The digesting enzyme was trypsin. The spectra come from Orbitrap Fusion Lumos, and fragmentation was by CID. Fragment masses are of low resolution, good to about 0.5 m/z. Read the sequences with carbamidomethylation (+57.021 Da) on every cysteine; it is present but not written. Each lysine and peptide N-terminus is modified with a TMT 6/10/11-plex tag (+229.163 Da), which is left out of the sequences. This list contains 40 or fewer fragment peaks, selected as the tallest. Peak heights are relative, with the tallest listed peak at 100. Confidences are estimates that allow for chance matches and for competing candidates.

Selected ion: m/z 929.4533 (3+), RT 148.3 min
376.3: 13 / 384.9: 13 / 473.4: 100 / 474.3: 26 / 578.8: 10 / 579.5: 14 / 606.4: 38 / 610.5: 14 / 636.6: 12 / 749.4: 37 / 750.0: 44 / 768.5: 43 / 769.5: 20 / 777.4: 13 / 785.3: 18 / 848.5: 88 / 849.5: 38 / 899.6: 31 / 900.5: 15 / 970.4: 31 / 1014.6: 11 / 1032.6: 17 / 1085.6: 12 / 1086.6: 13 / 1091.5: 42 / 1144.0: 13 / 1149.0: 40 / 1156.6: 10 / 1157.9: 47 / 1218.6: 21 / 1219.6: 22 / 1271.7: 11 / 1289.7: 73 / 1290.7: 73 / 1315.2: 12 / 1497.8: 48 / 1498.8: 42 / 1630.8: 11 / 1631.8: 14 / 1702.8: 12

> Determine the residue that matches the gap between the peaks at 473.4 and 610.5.
The spacing comes out at 137.1. That corresponds to histidine (H), residue mass 137.1.

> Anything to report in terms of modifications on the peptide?
None to report.

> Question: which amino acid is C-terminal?
Lysine, i.e. K.

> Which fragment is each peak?
376.3: y1 | 473.4: y2 | 610.5: y3 | 768.5: y5 | 384.9: y5(2+) | 899.6: y6 | 1085.6: y7 | 1156.6: y8 | 578.8: y8(2+) | 1271.7: y9 | 1497.8: y11 | 970.4: y15(2+) | 1149.0: y20(2+) | 606.4: b4 | 777.4: b7 | 848.5: b8 | 1032.6: b10 | 1218.6: b11 | 1289.7: b12 | 1630.8: b15 | 1157.9: b21(2+) | 1014.6: b10-18 | 636.6: y9(2+) or b12-18(2+) | 785.3: y21(3+) or y12(2+) | 474.3: y2 iso1 | 769.5: y5 iso1 | 849.5: b8 iso1 | 900.5: y6 iso1 | 1290.7: b12 iso1 | 1498.8: y11 iso1 | 1631.8: b15 iso1

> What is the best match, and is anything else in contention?
GFGDGGGAPSWAPEDAWMGTHPK - high, 99%